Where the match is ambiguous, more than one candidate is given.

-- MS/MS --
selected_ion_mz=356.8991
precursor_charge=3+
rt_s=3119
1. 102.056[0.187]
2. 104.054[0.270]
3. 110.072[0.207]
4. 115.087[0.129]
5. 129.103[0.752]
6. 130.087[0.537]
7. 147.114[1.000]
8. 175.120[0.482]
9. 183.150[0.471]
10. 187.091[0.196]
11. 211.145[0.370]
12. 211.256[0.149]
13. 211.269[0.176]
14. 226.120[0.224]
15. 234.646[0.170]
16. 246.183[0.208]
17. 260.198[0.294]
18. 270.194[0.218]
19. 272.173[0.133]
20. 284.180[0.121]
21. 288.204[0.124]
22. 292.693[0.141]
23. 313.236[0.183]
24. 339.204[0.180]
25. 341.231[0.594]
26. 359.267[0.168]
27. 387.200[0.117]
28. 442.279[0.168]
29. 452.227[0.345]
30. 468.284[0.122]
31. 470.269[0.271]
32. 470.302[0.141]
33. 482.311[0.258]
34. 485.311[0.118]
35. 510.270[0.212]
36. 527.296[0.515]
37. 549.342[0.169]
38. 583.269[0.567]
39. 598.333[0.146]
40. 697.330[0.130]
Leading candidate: KKLDPQIVK, near certain, 99%
Molecular formula: C49H89N13O13 | Mass error: +4.8 ppm | Backbone bonds with an ion: 5 of 8 | Protein's organism: Drosophila melanogaster
Annotated peaks: [(147.11, "y1 +K"), (246.18, "y2 +V"), (359.27, "y3 +I"), (292.69, "y5(2+) +PQ"), (129.10, "b2(2+) +KK"), (485.31, "b4 +LD"), (130.09, "y1-NH3"), (470.30, "y4-NH3"), (284.18, "y5-NH3(2+)"), (468.28, "b4-NH3"), (234.65, "b4-NH3(2+)"), (339.20, "internal PQI")]

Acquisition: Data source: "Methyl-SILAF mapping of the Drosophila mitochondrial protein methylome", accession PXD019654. The sample originates from Drosophila melanogaster. The peptides result from digestion with trypsin. For these spectra the fragmentation method was HCD.